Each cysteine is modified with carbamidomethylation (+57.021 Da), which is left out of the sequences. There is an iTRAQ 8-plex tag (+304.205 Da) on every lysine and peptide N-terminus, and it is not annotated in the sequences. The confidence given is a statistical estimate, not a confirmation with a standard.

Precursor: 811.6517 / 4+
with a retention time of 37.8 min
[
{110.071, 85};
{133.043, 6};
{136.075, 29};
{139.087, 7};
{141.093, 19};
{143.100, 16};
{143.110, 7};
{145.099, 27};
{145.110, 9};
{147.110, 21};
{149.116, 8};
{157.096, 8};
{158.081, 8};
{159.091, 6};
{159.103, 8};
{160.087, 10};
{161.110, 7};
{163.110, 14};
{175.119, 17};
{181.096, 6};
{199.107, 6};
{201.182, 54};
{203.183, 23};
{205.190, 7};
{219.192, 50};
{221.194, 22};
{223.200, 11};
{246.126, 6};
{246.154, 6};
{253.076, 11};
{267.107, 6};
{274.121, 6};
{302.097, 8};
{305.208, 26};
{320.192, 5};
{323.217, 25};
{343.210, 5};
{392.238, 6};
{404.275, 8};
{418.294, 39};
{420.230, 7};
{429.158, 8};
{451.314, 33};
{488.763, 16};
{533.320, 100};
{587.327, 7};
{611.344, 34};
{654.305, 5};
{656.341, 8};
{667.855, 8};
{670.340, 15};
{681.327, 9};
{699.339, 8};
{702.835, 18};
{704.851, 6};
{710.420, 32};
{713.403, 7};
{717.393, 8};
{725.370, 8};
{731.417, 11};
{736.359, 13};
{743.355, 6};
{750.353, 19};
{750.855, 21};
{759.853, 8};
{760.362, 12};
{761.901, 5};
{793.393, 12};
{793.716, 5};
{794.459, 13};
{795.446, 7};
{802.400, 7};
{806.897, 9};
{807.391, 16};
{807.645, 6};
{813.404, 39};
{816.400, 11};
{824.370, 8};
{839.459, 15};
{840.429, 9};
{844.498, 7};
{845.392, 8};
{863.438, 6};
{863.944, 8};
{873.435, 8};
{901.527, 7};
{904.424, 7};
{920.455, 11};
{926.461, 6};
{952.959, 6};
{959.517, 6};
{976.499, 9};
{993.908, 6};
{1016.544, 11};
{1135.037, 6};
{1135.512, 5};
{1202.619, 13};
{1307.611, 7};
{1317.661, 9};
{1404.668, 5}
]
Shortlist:
#1 LDPTLGN[+0.9840]GEHCIINPSEDHEVCK - 98%
PTMs: deamidation on N7
Monoisotopic mass: 3242.5797 Da
Error: -0.6 ppm
Explained intensity: 49%
Bond coverage: 18 of 22
Protein match: Putative cysteine proteinase (C7M84_013855, A0A3R7QHX6)
Position in protein: 375-397
Neutral mass: 3242.578 Da
Annotation:
533.32  b2
110.07  imm(H)
418.29  b1
611.34  y2
451.31  y1
710.42  y3
750.86  y10-H2O++
750.35  b11++
702.84  y9++
807.39  p-NH3++++
488.76  y5++
839.46  y4
670.34  b10++
1202.62  b9
920.46  b14++
816.40  y11++
731.42  b4
1016.54  b7
806.90  b12++
681.33  y14+++
976.50  y5
429.16  int(PSED)
863.94  y12-H2O++
759.85  y10++
302.10  int(N[+0.9840]GE)
845.39  b20+++
1307.61  y8
713.40  b4-H2O
904.42  y21+++
420.23  y4++
901.53  b6
844.50  b5
743.36  y16+++
952.96  y13++
181.10  int(PT-H2O)
807.65  p-NH3++++ isotope
274.12  int(CI)
199.11  int(PT)
267.11  int(EH)
133.04  imm(C(cam))
863.44  b13++
246.13  int(CI-CO)
654.31  y8++
1404.67  y9

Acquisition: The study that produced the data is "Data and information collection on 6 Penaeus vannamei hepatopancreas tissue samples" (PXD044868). Source species: Penaeus vannamei. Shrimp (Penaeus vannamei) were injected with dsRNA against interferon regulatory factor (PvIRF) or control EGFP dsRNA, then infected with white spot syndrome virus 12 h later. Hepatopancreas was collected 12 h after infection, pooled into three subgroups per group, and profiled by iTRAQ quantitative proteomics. Hepatopancreas protein extraction, iTRAQ labelling of pooled subgroups (3 per group), LC-MS/MS on a Q Exactive HF. Conditions of this sample: material: hepatopancreas; treatment: white spot syndrome virus infection; time: 12 h post infection. Protease: trypsin. MS/MS acquired on Q Exactive HF.